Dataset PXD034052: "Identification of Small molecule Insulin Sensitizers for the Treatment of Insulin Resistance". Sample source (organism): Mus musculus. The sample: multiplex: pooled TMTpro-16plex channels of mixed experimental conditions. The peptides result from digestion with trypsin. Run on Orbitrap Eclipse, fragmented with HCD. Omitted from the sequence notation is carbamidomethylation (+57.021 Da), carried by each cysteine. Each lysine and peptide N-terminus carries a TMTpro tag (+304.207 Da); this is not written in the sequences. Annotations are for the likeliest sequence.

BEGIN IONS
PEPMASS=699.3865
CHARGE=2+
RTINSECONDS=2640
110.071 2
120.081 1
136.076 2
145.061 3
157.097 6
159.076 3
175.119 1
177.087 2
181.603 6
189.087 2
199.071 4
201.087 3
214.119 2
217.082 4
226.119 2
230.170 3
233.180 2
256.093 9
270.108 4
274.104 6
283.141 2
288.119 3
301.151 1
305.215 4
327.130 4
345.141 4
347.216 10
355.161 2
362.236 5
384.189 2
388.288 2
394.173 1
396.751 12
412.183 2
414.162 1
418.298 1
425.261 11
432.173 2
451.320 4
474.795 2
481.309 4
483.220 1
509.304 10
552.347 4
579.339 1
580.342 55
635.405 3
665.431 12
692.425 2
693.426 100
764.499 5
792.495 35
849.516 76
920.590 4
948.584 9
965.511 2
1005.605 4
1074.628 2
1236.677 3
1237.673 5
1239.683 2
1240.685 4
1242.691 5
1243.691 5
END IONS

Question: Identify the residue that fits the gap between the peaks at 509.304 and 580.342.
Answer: Difference 71.038, in line with alanine (A) (residue mass 71.037).

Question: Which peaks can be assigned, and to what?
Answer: 177.087: y2; 362.236: b1; 509.304: b2; 580.342: b3; 693.426: b4; 792.495: b5; 849.516: b6; 948.584: b7; 1005.605: b8; 159.076: y2-H2O; 288.119: y3-H2O; 432.173: y5-H2O; 1074.628: b9-H2O; 481.309: a2; 552.347: a3; 665.431: a4; 764.499: a5; 920.590: a7; 145.061: internal GS; 157.097: internal VG; 189.087: internal SE-CO; 199.071: internal SE-H2O; 201.087: internal EA; 214.119: internal GVG; 217.082: internal SE; 256.093: internal GSE-H2O; 274.104: internal GSE; 301.151: internal GVGS; 345.141: internal GSEA; 120.081: immonium F; 305.215: whole tag

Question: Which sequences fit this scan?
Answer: GFALVGVGSEAS
Estimated confidence: high, 99%

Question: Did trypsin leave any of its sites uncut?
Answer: No missed cleavages.

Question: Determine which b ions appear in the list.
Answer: b1, b2, b3, b4, b5, b6, b7 and b8.

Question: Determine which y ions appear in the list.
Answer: y2.